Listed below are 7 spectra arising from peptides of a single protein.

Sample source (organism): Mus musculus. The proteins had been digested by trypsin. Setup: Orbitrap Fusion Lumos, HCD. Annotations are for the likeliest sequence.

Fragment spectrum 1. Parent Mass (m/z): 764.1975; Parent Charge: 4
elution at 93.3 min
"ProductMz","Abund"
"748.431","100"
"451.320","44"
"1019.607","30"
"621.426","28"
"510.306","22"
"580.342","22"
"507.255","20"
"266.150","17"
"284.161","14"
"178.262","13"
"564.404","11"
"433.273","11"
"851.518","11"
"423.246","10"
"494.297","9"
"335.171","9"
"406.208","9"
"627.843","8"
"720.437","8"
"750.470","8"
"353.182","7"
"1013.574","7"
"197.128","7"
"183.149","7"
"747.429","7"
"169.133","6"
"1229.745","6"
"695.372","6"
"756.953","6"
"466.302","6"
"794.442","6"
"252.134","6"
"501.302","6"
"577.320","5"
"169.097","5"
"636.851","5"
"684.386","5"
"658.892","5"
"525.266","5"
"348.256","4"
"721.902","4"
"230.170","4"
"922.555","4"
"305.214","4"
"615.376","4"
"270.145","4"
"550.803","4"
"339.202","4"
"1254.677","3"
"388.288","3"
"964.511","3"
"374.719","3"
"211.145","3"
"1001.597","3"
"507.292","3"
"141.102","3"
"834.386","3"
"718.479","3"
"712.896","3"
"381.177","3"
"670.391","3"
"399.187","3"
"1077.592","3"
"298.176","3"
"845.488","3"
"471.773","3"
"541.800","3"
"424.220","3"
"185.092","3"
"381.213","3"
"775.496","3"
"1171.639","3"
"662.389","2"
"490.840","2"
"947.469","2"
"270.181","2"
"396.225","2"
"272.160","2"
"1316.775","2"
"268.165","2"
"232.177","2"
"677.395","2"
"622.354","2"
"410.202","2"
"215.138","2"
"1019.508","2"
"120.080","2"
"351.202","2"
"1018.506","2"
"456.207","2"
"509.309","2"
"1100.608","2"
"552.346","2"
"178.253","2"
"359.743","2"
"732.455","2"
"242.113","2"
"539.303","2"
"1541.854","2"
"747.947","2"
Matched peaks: {"451.320": "y1+ +K(+304.21)", "564.404": "y2+ +L", "621.426": "y3+ +G", "750.470": "y4+ +E", "851.518": "y5+ +T", "922.555": "y6+ +A", "1019.607": "y7+ +P", "510.306": "y7++", "1229.745": "y9+ +PL", "615.376": "y9++", "1316.775": "y10+ +S", "658.892": "y10++", "756.953": "y12++ +PV", "433.273": "b1+ +(+304.21)-Q", "580.342": "b2+ +F", "677.395": "b3+ +P", "748.431": "b4+ +A", "845.488": "b5+ +P", "1013.574": "b7+ +PA", "1100.608": "b8+ +S", "1171.639": "b9+ +A", "1541.854": "b13+", "732.455": "y4-H2O+", "1001.597": "y7-H2O+", "501.302": "y7-H2O++", "747.947": "y12-H2O++", "1254.677": "b10-H2O+", "552.346": "a2+", "720.437": "a4+", "141.102": "int(PA-CO)", "169.097": "int(PA)", "169.133": "int(VP-CO)", "183.149": "int(PL-CO)", "185.092": "int(SP)", "197.128": "int(VP)", "211.145": "int(PL)", "215.138": "int(TL)", "252.134": "int(PAT-H2O)", "266.150": "int(PAP)", "270.145": "int(PAT)", "270.181": "int(LGV)", "272.160": "int(TLG)", "284.161": "int(PVS)", "298.176": "int(SPL)", "353.182": "int(PPAS)", "381.213": "int(PVSP)", "399.187": "int(PATE)", "424.220": "int(PPASA)", "456.207": "int(PATEG)", "494.297": "int(PVSPL)", "525.266": "int(PPASAT)", "120.080": "imm F", "305.214": "whole tag"}
Likeliest peptide: (+304.21)-QFPAPPASATLGVPVSPLPATEGLK(+304.21)
Est. probability: 99%

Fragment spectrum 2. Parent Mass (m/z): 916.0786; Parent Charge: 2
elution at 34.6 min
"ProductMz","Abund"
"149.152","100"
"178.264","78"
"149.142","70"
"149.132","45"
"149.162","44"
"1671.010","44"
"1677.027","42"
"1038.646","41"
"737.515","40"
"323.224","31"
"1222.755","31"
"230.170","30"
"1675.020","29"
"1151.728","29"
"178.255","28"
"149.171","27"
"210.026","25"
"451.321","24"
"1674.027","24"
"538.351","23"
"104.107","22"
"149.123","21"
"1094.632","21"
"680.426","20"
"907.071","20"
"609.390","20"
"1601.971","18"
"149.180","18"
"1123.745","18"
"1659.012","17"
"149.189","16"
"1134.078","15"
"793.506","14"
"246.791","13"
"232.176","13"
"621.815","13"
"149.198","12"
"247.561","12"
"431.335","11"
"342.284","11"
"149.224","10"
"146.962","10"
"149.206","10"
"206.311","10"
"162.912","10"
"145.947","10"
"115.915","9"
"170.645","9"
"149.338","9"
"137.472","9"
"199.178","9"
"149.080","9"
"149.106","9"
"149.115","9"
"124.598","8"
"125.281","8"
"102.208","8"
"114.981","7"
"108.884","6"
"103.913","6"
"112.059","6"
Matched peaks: {"451.321": "y1+ +K(+304.21)", "538.351": "y2+ +S", "609.390": "y3+ +A", "680.426": "y4+ +A", "793.506": "y5+ +I", "1094.632": "y8+ +ATE", "737.515": "b1+ +(+304.21)-K(+304.21)", "1038.646": "b4+ +ATE", "1151.728": "b5+ +I", "1222.755": "b6+ +A", "907.071": "parent-H2O++"}
Likeliest peptide: (+304.21)-K(+304.21)ATEIAASK(+304.21)
Est. probability: 99%

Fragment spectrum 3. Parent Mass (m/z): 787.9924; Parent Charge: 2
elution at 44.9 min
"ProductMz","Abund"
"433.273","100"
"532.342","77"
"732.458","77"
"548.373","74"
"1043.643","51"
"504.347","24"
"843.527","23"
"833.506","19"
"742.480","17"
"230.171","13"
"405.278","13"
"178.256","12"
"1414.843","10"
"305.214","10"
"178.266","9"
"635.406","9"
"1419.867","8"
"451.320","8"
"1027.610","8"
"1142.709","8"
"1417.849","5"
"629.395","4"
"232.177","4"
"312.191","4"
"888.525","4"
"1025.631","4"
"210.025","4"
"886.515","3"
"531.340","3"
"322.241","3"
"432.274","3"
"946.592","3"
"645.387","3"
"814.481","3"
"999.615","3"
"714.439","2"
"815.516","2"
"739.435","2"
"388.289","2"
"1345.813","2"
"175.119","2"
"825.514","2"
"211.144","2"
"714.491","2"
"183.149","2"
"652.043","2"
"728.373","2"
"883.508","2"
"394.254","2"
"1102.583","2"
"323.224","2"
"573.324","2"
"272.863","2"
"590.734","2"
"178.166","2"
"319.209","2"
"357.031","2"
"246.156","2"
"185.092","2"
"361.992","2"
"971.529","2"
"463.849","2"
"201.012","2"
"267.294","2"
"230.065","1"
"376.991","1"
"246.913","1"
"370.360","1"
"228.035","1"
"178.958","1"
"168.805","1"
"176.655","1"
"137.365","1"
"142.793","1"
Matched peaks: {"451.320": "y1+ +K(+304.21)", "548.373": "y2+ +P", "635.406": "y3+ +S", "732.458": "y4+ +P", "833.506": "y5+ +T", "946.592": "y6+ +L", "1043.643": "y7+ +P", "1142.709": "y8+ +V", "433.273": "b1+ +(+304.21)-Q", "532.342": "b2+ +V", "629.395": "b3+ +P", "742.480": "b4+ +L", "843.527": "b5+ +T", "1027.610": "b7+ +PS", "1025.631": "y7-H2O+", "825.514": "b5-H2O+", "405.278": "a1+", "504.347": "a2+", "999.615": "a7+", "183.149": "int(PL-CO)", "185.092": "int(PS)", "211.144": "int(PL)", "312.191": "int(PLT)", "305.214": "whole tag"}
Likeliest peptide: (+304.21)-QVPLTPSPK(+304.21)
Est. probability: 99%

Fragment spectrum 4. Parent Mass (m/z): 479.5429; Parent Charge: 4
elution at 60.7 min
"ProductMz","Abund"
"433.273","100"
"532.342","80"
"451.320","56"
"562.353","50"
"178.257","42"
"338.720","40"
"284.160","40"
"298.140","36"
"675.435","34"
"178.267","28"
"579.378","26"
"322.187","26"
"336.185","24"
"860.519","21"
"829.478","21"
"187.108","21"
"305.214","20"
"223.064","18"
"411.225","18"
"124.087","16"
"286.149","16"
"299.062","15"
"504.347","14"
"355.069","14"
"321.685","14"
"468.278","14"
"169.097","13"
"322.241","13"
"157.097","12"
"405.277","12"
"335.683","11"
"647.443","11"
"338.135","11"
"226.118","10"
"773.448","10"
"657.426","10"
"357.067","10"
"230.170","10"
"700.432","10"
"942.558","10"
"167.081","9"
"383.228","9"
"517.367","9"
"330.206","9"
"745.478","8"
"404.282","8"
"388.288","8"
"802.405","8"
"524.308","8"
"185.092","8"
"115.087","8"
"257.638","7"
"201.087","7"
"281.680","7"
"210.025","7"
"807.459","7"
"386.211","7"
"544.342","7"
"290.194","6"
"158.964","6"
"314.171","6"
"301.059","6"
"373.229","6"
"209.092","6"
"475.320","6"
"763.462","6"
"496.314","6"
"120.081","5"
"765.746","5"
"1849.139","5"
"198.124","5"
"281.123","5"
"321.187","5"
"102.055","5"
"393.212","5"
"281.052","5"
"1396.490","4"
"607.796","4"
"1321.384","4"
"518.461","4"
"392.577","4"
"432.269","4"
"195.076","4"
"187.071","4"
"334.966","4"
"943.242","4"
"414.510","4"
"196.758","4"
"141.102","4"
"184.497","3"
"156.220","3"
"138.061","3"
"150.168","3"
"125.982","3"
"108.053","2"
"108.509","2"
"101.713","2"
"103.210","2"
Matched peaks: {"451.320": "y1+ +K(+304.21)", "579.378": "y2+ +Q", "290.194": "y2++", "338.720": "y3++ +P", "763.462": "y4+ +S", "860.519": "y5+ +P", "433.273": "b1+ +(+304.21)-Q", "532.342": "b2+ +V", "700.432": "b4+ +PA", "829.478": "b5+ +E", "942.558": "b6+ +I", "562.353": "y2-NH3+", "281.680": "y2-NH3++", "330.206": "y3-NH3++", "373.229": "y4-H2O++", "405.277": "a1+", "504.347": "a2+", "298.140": "int(PAE)", "314.171": "int(AEI)", "411.225": "int(PAEI)", "524.308": "int(PAEIL)", "102.055": "imm E", "305.214": "whole tag"}
Likeliest peptide: (+304.21)-QVPAEILPSPQK(+304.21)
Est. probability: 99%

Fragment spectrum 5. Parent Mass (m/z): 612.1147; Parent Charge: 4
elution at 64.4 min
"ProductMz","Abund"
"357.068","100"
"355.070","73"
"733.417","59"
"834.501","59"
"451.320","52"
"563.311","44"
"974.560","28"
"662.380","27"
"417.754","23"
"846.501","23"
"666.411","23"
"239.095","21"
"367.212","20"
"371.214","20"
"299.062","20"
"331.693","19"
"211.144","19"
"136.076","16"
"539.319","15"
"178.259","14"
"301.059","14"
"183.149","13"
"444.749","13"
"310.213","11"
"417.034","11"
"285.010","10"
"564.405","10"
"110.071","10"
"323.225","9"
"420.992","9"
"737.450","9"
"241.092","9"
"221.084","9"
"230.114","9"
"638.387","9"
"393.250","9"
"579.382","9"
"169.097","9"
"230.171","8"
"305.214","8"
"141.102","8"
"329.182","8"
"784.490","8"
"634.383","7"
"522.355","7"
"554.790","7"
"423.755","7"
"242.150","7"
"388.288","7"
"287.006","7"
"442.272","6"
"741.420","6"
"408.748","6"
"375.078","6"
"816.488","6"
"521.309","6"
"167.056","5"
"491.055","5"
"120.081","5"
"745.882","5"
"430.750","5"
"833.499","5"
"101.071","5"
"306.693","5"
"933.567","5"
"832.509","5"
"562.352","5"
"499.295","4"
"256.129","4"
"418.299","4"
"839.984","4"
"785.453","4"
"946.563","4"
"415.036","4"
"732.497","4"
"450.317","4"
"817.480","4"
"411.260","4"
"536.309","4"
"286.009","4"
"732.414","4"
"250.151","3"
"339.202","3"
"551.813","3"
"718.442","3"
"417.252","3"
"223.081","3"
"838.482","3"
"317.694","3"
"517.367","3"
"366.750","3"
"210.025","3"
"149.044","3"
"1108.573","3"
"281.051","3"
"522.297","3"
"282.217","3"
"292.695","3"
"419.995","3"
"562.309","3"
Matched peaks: {"451.320": "y1+ +K(+304.21)", "579.382": "y2+ +Q", "666.411": "y3+ +S", "737.450": "y4+ +A", "834.501": "y5+ +P", "417.754": "y5++", "933.567": "y6+ +V", "563.311": "b3+ +(+304.21)-GSN", "662.380": "b4+ +V", "733.417": "b5+ +A", "846.501": "b6+ +L", "974.560": "b7+ +Q", "562.352": "y2-NH3+", "816.488": "y5-H2O+", "817.480": "y5-NH3+", "408.748": "y5-H2O++", "634.383": "a4+", "946.563": "a7+", "256.129": "int(PAS)", "310.213": "int(PLV)", "329.182": "int(VTQ)", "339.202": "int(LQP)", "411.260": "int(PLVT)", "539.319": "int(PLVTQ)", "638.387": "int(PLVTQV)", "101.071": "imm Q", "305.214": "whole tag"}
Likeliest peptide: (+304.21)-GSNVALQPLVTQVPASQK(+304.21)
Est. probability: 99%

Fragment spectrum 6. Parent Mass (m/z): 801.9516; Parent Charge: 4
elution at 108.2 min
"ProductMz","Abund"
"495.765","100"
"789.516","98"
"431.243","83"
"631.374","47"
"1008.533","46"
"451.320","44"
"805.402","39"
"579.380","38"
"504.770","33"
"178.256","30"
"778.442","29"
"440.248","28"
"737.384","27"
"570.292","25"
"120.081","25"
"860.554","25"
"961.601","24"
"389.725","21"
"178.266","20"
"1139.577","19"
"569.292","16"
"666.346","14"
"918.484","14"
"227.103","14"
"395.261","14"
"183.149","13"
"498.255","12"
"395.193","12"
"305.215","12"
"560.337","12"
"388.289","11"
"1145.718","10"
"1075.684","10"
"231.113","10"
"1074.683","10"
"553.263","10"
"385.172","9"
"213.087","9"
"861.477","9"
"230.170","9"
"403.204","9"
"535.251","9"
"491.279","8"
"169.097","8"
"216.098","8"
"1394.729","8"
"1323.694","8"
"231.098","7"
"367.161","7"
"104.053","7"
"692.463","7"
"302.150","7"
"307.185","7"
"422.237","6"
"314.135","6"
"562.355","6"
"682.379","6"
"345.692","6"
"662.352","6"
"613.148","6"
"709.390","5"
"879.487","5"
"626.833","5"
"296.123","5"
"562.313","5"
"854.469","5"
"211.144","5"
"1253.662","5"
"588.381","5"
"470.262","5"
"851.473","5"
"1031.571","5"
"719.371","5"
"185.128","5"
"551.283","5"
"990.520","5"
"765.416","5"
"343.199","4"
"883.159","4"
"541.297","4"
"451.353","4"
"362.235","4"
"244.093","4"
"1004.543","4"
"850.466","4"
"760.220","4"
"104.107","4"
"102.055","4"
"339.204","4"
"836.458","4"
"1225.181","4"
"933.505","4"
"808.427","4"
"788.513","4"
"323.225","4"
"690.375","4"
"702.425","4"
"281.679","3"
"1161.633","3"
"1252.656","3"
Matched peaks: {"451.320": "y1+ +K(+304.21)", "579.380": "y2+ +Q", "692.463": "y3+ +I", "789.516": "y4+ +P", "395.261": "y4++", "860.554": "y5+ +A", "961.601": "y6+ +T", "1074.683": "y7+ +I", "1145.718": "y8+ +A", "362.235": "b1+ +(+304.21)-G", "560.337": "b3+ +PT", "631.374": "b4+ +A", "778.442": "b5+ +F", "879.487": "b6+ +T", "1008.533": "b7+ +E", "1139.577": "b8+ +M", "1252.656": "b9+ +L", "1323.694": "b10+ +A", "1394.729": "b11+ +A", "562.355": "y2-NH3+", "281.679": "y2-NH3++", "861.477": "b6-H2O+", "990.520": "b7-H2O+", "296.123": "int(PES-H2O)", "314.135": "int(PES)", "339.204": "int(PIQ)", "343.199": "int(SALA)", "385.172": "int(APES)", "395.193": "int(PAPE)", "498.255": "int(PESAL)", "553.263": "int(PAPESA)", "569.292": "int(PESALA)", "102.055": "imm E", "104.053": "imm M", "120.081": "imm F", "305.215": "whole tag", "1075.684": "y7+ isotope", "1253.662": "b9+ isotope"}
Likeliest peptide: (+304.21)-GPTAFTEMLAAPAPESALAITAPIQK(+304.21)
Est. probability: 99%

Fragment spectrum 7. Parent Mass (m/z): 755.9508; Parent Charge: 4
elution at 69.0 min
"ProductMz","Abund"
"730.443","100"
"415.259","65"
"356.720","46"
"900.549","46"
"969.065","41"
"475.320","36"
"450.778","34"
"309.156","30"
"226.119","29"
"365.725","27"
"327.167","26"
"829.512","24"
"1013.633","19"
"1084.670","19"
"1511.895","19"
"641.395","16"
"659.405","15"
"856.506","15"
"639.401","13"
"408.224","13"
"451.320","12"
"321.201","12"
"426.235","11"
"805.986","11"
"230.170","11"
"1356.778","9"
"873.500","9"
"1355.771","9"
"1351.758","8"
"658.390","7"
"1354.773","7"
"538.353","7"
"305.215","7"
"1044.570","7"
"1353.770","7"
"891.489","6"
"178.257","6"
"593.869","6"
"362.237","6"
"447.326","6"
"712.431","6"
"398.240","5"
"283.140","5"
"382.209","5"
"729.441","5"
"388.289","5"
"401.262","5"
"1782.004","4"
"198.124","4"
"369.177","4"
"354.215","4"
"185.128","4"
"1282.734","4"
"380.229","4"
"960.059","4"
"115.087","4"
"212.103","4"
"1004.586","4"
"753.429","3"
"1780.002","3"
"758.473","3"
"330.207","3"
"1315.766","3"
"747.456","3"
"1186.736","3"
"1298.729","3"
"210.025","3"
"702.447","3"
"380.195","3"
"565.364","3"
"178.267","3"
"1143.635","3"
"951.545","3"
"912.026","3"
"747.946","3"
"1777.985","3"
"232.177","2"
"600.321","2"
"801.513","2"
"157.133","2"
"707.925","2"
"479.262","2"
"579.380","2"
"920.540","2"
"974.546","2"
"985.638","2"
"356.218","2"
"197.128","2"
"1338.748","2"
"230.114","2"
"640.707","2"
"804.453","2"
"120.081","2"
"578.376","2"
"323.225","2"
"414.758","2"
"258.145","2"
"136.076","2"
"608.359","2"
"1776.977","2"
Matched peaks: {"451.320": "y1+ +K(+304.21)", "538.353": "y2+ +S", "639.401": "y3+ +T", "1186.736": "y5+ +K(+304.21)D", "593.869": "y5++", "1315.766": "y6+ +E", "658.390": "y6++", "707.925": "y7++ +V", "1511.895": "y8+ +P", "805.986": "y9++ +V", "856.506": "y10++ +T", "920.540": "y11++ +Q", "969.065": "y12++ +P", "1004.586": "y13++ +A", "362.237": "b1+ +(+304.21)-G", "475.320": "b2+ +L", "659.405": "b4+ +PS", "730.443": "b5+ +A", "829.512": "b6+ +V", "900.549": "b7+ +A", "1013.633": "b8+ +L", "1084.670": "b9+ +A", "912.026": "y11-NH3++", "960.059": "y12-H2O++", "641.395": "b4-H2O+", "712.431": "b5-H2O+", "447.326": "a2+", "702.447": "a5+", "801.513": "a6+", "985.638": "a8+", "157.133": "int(AL-CO)", "185.128": "int(AL)", "197.128": "int(VP)", "198.124": "int(PQ-CO)", "212.103": "int(QT-H2O)", "226.119": "int(PQ)", "230.114": "int(QT)", "258.145": "int(SAV)", "309.156": "int(PQT-H2O)", "327.167": "int(PQT)", "426.235": "int(PQTV)", "758.473": "int(PVEK(+304.21))", "873.500": "int(PVEK(+304.21)D)", "974.546": "int(PVEK(+304.21)DT)", "305.215": "whole tag"}
Likeliest peptide: (+304.21)-GLPSAVALAPQTVPVEK(+304.21)DTSK(+304.21)
Est. probability: 99%

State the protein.
Nascent polypeptide-associated complex subunit alpha, muscle-specific form (Naca, P70670).